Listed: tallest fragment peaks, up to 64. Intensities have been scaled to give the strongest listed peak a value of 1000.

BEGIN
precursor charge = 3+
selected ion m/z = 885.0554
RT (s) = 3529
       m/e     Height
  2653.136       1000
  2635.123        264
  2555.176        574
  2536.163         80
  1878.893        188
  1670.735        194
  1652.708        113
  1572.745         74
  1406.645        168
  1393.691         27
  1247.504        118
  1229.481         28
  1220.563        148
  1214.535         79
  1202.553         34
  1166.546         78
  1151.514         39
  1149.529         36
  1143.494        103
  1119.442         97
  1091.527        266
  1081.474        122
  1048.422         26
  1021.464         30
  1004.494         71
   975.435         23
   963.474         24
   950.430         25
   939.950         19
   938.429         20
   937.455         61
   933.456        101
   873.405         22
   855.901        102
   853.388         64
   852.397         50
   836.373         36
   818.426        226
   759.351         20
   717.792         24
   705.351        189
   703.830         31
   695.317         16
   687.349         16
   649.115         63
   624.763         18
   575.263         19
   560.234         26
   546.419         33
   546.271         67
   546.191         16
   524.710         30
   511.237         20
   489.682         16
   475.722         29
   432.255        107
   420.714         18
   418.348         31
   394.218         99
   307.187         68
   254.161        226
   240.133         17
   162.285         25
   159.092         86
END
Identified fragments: 432.255: y3+ +ERK; 705.351: y6+ +GTD; 818.426: y7+ +L; 933.456: y8+ +D; 1004.494: y9+ +A; 1091.527: y10+ +S; 546.271: y10++; 1220.563: y11+ +E; 1406.645: y12+ +W; 703.830: y12++; 975.435: y18++; 1081.474: y20++ +PD; 254.161: b2+ +RP; 1048.422: b10+; 524.710: b10++; 1119.442: b11+ +A; 560.234: b11++; 1247.504: b12+ +Q; 687.349: y6-H2O+; 1202.553: y11-H2O+; 695.317: y12-NH3++; 759.351: y13-NH3++; 1151.514: y22-H3PO4++; 307.187: b3-H2O+; 394.218: b4-H3PO4+; 950.430: b10-H3PO4+; 475.722: b10-H3PO4++; 1021.464: b11-H3PO4+; 511.237: b11-H3PO4++; 1149.529: b12-H3PO4+; 1229.481: b12-H2O+; 575.263: b12-H3PO4++; 852.397: prec-H3PO4+++; 2653.136: prec+; 159.092: imm W
ID: RPAS(+79.97)PDESGAAQWESADLGTDERK
Confidence: firm, 99%
Modified residues: phosphorylation on S4; Calculated monoisotopic mass: 2652.1453 Da; Precursor mass error: -0.4 ppm; Cleavages seen: 13 of 23; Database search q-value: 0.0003; From protein: Small acidic protein (LOC113118489, A0A6P6REC3); Neutral mass: 2652.144 Da; Order not fixed by the main ion series: R1-P2, A3-S4, P5-D6, E7-A10, G19-D21, E22-K24

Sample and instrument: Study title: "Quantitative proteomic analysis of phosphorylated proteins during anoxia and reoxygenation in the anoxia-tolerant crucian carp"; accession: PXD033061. Taxonomy: Carassius carassius. Experimental condition: material: brain; extract: phosphopeptides (TiO2 enrichment). Peptides were generated by digestion with trypsin. Instrument for these spectra: Q Exactive.